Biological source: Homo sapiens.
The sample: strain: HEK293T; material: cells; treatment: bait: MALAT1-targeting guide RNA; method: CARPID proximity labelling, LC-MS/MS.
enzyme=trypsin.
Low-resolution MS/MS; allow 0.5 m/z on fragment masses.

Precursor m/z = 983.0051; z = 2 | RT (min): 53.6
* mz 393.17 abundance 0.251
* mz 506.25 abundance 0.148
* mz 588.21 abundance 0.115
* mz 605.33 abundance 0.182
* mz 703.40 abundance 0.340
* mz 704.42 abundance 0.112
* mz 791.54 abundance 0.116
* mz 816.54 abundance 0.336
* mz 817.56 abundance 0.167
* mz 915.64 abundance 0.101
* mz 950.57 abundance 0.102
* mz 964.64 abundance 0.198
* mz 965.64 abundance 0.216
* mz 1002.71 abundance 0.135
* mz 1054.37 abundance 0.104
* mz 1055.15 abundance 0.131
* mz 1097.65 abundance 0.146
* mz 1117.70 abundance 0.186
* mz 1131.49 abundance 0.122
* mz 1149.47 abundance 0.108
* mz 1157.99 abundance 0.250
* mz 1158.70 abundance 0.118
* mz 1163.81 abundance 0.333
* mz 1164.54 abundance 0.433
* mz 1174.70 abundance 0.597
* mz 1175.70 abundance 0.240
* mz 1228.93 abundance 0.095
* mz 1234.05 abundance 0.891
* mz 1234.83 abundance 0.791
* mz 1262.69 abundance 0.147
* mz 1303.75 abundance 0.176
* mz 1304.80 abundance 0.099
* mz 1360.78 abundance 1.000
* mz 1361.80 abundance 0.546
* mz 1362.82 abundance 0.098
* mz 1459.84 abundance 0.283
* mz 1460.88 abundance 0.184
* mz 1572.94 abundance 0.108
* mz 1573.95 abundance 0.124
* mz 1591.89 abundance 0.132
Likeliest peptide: NMFLVGEGDSVITQ(deam)VLNK - likely; NMFLVGEGDSVITQVLN(deam)K - long shot
The peaks do not settle the modification site.
Neutral mass: 1963.996 Da
Interpreted peaks for the leading candidate:
- 393.17: b3
- 506.25: b4
- 588.21: b5-NH3 or y11^2
- 605.33: b5
- 703.40: y6
- 704.42: y6 M+1
- 791.54: b7
- 816.54: y7
- 817.56: y7 M+1
- 915.64: y8
- 1002.71: y9
- 1117.70: y10
- 1131.49: b11-H2O
- 1149.47: b11
- 1174.70: y11
- 1175.70: y11 M+1
- 1262.69: b12
- 1303.75: y12
- 1304.80: y12 M+1
- 1360.78: y13
- 1361.80: y13 M+1
- 1459.84: y14
- 1460.88: y14 M+1
- 1572.94: y15
- 1591.89: b15